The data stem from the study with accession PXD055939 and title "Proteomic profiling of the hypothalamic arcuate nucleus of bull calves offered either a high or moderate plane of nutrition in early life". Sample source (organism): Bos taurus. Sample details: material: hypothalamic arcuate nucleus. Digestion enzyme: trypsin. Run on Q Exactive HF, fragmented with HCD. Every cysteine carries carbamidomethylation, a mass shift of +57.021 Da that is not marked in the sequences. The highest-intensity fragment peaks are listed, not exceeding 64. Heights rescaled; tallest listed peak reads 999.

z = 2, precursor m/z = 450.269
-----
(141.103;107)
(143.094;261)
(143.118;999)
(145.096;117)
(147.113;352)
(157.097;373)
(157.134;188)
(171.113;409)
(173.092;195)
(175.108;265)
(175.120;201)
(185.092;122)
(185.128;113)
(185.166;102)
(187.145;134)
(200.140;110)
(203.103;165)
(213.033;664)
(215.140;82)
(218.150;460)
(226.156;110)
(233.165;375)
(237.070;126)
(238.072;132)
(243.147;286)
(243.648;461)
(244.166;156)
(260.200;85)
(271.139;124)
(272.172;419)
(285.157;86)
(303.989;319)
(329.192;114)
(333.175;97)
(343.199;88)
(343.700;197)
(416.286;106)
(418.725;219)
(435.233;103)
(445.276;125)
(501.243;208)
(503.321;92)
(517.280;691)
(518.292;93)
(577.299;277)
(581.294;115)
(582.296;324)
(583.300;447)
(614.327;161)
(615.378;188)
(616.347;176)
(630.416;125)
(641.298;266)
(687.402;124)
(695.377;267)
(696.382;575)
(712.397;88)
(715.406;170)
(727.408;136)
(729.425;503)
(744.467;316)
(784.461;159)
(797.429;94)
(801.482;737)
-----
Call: AVNGINLAK, 0.99
Mods: none
Molecular formula: C39H70N12O12
Calculated mass: 898.5236 Da
Matched intensity: 22%
Bond coverage: 5 of 8
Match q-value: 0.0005
From protein: Glutamate receptor interacting protein 1 (GRIP1, A0AAA9S0S1)
Position in protein: 129-137
Taxon: Bos taurus
Peak labels: a2 at 143.118 | y1 at 147.113 | b2 at 171.113 | y2-H2O at 200.140 | y2 at 218.150 | VNG internal at 271.139 | b3 at 285.157 | y4 at 445.276 | y6 at 615.378 | y7-NH3 at 712.397 | y7 at 729.425